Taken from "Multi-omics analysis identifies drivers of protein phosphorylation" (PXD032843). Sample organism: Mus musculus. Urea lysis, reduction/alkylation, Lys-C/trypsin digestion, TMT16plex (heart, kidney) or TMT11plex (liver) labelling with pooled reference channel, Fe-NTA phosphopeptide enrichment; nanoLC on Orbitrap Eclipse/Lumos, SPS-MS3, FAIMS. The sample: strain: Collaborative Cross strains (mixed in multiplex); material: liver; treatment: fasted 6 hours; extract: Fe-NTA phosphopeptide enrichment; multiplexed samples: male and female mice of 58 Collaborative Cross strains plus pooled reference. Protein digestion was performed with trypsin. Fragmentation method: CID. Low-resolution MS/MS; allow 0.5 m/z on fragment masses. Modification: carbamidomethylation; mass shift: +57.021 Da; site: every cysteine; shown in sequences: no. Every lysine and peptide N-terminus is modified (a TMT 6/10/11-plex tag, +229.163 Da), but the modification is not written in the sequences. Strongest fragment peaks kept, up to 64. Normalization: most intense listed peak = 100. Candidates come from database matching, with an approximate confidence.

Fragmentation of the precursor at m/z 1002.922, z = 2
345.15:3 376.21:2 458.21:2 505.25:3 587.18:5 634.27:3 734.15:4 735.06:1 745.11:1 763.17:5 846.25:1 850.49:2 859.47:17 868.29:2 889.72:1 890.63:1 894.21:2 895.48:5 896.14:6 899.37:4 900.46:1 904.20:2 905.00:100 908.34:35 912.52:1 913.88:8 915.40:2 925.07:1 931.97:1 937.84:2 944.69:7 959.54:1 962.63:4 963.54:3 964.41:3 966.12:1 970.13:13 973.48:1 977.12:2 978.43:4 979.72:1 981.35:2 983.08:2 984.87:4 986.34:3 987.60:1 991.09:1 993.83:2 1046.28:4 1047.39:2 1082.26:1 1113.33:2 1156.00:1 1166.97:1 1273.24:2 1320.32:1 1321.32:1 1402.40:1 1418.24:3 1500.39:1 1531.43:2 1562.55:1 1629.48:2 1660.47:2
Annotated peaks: 376.21 y1, 505.25 y2, 634.27 y3, 763.17 y4, 1418.24 y8, 345.15 b1, 734.15 b4, 894.21 b5, 1562.55 y10-H3PO4, 1273.24 b8-H3PO4, 1402.40 b9-H3PO4, 1531.43 b10-H3PO4, 735.06 b4 isotope
Best match: DLEFCS[+79.9663]T[+79.9663]EEEK
Conf.: very likely, 90%
Next best: none close
Bond coverage: 8 of 10
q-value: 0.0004
Precursor neutral mass: 2003.829 Da
Order not fixed by the main ion series: L2-E3, S6-T7